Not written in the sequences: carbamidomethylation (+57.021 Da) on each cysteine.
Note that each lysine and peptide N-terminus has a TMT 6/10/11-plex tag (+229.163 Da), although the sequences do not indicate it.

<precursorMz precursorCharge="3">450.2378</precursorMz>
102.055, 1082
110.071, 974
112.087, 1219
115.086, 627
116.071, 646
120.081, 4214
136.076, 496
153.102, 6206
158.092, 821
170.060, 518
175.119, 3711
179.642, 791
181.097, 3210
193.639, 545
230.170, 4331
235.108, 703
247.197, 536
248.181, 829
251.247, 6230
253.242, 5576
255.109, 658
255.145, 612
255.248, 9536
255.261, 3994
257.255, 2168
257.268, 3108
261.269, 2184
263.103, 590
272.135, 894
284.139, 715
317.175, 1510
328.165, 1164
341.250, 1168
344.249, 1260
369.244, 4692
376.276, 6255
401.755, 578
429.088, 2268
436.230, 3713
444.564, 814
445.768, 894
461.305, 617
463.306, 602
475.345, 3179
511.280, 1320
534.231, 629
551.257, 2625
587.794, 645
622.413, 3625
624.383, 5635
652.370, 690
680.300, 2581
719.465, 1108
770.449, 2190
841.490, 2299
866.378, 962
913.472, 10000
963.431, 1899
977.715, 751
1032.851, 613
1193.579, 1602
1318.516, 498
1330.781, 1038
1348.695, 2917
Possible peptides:
1. RPWEDFNR, 99%
Chemical formula: C58[13C]4H90N17[15N]O16
Monoisotopic mass: 1347.6887 Da
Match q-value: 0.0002
Neutral mass: 1347.692 Da
Residues the ladder does not order: F6-N7
Peaks accounted for: b5 at 913.47; cleaved tag at 230.17; imm. F at 120.08; y3 at 436.23; y1 at 175.12; precursor at 1348.70; y4 at 551.26; y5 at 680.30; y7 at 963.43; imm. R-NH3 at 112.09; imm. E at 102.06; y6 at 866.38; y2-NH3 at 272.14; y1-NH3 at 158.09; precursor-NH3^3 at 444.56; b3-NH3 at 652.37; b7^2 at 587.79; y4-NH3 at 534.23; b1^2 at 193.64

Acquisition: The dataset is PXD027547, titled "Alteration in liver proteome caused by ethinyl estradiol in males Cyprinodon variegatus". Species of origin: Cyprinodon variegatus. Experimental condition: run type: fraction series; material: liver; sex: male; TMT mix: 5 ethinyl estradiol 100 ng/L pools and 5 solvent control (DMSO) pools; time: 7 days exposure. The peptides come from proteins digested with trypsin. Mass spectrometer: LTQ Orbitrap Elite.